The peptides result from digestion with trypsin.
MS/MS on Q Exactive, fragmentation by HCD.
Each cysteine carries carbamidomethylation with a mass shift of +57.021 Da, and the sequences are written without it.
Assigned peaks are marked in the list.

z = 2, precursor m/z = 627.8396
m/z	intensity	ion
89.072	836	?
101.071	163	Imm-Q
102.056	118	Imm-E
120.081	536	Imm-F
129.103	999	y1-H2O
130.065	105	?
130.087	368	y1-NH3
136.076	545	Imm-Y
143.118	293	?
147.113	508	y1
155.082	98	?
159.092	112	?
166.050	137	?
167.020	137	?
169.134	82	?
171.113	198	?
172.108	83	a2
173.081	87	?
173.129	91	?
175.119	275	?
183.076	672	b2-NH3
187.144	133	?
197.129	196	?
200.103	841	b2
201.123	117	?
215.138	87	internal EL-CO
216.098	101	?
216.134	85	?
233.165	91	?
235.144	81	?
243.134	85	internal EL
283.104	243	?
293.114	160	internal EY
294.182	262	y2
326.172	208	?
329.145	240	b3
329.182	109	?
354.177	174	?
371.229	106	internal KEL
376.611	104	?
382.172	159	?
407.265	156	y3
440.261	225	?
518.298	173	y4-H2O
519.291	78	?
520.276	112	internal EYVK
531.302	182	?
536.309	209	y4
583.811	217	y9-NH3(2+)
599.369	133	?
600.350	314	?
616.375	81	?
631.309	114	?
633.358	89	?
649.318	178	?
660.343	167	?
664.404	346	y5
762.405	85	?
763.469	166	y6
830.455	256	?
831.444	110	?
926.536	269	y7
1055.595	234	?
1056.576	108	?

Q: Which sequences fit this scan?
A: AQEYVKELFK
Conf.: 99%

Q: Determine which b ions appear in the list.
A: b2 and b3.

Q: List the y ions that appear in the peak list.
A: y1, y2, y3, y4, y5, y6 and y7.

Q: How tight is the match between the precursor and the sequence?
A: The m/z calculates to 627.8401, so the error is -0.7 ppm.